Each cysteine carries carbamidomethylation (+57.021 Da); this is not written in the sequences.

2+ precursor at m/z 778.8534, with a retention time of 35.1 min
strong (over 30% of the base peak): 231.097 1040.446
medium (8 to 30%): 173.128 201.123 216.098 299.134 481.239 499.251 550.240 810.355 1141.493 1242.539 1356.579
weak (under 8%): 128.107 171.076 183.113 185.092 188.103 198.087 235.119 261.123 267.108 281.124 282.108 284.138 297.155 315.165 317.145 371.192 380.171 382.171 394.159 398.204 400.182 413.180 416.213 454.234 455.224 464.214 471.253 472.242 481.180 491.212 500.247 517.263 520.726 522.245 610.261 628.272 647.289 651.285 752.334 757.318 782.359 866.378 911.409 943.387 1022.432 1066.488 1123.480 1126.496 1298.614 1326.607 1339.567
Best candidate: VTNTTPWEHPYPD
Confidence: near certain
Modified residues: none; Formula: C71H97N17O23; Matched intensity: 81%; Bonds covered: 10 of 12; Neutral mass: 1555.692 Da
Fragment matches: 173.128: a2 | 183.113: b2-H2O | 188.103: internal TN-CO | 198.087: internal TN-H2O | 201.123: b2 | 216.098: internal TN | 231.097: y2 | 235.119: internal HP | 261.123: internal PY | 267.108: internal EH | 284.138: internal PW | 297.155: b3-H2O | 299.134: internal TNT-H2O | 315.165: b3 | 317.145: internal TNT | 394.159: y3 | 398.204: b4-H2O | 413.180: internal PWE | 416.213: b4 | 491.212: y4 | 499.251: b5-H2O | 517.263: b5 | 520.726: y8²⁺ | 550.240: internal PWEH | 610.261: y5-H2O | 628.272: y5 | 647.289: internal PWEHP | 757.318: y6 | 810.355: internal PWEHPY | 943.387: y7 | 1022.432: y8-H2O | 1040.446: y8 | 1066.488: b9 | 1123.480: y9-H2O | 1141.493: y9 | 1242.539: y10 | 1298.614: a11 | 1326.607: b11 | 1339.567: y11-NH3 | 1356.579: y11

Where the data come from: The biological source of the sample is Homo sapiens. How were the ions fragmented? By HCD.